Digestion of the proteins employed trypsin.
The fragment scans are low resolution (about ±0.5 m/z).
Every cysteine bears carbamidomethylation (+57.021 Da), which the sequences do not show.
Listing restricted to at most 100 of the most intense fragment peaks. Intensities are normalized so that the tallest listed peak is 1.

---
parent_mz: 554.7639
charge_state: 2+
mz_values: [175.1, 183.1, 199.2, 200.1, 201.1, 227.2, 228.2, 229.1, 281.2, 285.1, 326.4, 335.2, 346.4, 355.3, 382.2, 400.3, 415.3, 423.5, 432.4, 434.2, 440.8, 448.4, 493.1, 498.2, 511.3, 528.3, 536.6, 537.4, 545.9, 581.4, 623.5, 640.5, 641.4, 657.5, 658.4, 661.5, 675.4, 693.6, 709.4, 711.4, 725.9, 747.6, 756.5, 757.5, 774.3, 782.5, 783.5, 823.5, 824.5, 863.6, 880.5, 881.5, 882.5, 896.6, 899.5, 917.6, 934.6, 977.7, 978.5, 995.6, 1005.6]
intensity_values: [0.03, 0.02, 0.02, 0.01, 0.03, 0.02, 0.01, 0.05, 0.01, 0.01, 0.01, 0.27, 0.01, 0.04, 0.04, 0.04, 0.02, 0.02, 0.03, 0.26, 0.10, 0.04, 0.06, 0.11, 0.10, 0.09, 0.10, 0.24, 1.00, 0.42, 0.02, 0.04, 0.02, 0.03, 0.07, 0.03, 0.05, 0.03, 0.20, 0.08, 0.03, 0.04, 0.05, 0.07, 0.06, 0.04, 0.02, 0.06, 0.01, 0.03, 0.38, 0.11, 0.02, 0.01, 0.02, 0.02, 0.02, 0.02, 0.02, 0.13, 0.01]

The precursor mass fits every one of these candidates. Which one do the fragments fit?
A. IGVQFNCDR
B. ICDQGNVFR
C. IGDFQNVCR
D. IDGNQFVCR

IDGNQFVCR, candidate D. Matching b and y ions: 5 for A, 4 for B, 9 for C and 17 for D.

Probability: 99%
Interpreted peaks: 175.1 [y1 +R], 335.2 [y2 +C], 434.2 [y3 +V], 581.4 [y4 +F], 709.4 [y5 +Q], 355.3 [y5 2+], 823.5 [y6 +N], 880.5 [y7 +G], 440.8 [y7 2+], 995.6 [y8 +D], 498.2 [y8 2+], 229.1 [b2 +ID], 400.3 [b4 +GN], 528.3 [b5 +Q], 675.4 [b6 +F], 774.3 [b7 +V], 934.6 [b8 +C], 382.2 [b4-H2O], 511.3 [b5-NH3], 657.5 [b6-H2O], 658.4 [b6-NH3], 756.5 [b7-H2O], 757.5 [b7-NH3], 917.6 [b8-NH3], 201.1 [a2], 545.9 [p-H2O 2+], 824.5 [y6 iso1], 881.5 [y7 iso1]